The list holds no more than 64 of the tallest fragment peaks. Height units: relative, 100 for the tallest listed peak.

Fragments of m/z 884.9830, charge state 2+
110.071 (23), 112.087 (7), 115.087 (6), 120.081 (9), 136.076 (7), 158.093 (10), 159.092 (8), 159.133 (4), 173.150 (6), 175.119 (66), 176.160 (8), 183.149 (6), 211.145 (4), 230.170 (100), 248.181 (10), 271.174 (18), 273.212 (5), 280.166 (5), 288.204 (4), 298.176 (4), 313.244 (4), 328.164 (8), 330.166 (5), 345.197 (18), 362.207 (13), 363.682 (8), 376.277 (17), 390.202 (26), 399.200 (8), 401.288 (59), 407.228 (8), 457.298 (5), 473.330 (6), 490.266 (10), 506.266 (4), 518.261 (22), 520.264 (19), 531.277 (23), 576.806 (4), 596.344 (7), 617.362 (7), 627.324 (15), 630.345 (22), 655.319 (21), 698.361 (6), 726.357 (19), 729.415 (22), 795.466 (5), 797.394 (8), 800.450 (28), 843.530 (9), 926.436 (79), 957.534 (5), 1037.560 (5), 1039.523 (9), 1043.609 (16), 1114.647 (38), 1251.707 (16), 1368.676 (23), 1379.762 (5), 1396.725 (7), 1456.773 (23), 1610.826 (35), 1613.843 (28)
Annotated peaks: 175.119 -> y1 +R, 288.204 -> y2 +L, 401.288 -> y3 +L, 617.362 -> y5 +TD, 843.530 -> y7 +II, 1043.609 -> y9 +AE, 1114.647 -> y10 +A, 1251.707 -> y11 +H, 1379.762 -> y12 +Q, 390.202 -> b1 +[TMT6plex]-C[Carbamidomethyl], 518.261 -> b2 +Q, 655.319 -> b3 +H, 726.357 -> b4 +A, 797.394 -> b5 +A, 926.436 -> b6 +E, 1039.523 -> b7 +I, 520.264 -> b7^2, 576.806 -> b8^2 +I, 627.324 -> b9^2 +T, 1368.676 -> b10 +D, 158.093 -> y1-NH3, 271.174 -> y2-NH3, 362.207 -> a1, 490.266 -> a2, 698.361 -> a4, 330.166 -> internal-ITD, 110.071 -> imm. H, 112.087 -> imm. R-NH3, 230.170 -> whole tag
Interpretation: [TMT6plex]-C[Carbamidomethyl]QHAAEIITDLLR (99%)
Mods: a TMT 6/10/11-plex tag on the N-terminus and carbamidomethylation on C1 | Chemical formula: C73[13C]4H130N21[15N]O23S | Theoretical neutral mass: 1767.9504 Da | Precursor error: +0.6 ppm | Share of listed intensity explained: 64% | Bond coverage: 12 of 12 | Protein match: Far upstream element-binding protein 1 (FUBP1, Q96AE4) | Organism: Homo sapiens | Precursor neutral mass: 1767.951 Da | Order not fixed by the main ion series: none

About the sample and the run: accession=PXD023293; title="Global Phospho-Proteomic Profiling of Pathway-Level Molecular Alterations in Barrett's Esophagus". Sampled organism(s): Homo sapiens. Sample details: material: esophageal biopsy; multiplexed: Barrett's esophagus, paired adjacent normal and non-Barrett's control biopsies. Digest: trypsin. Instrument for these spectra: Q Exactive HF-X. Note that fragments of known charge are reported as if singly charged.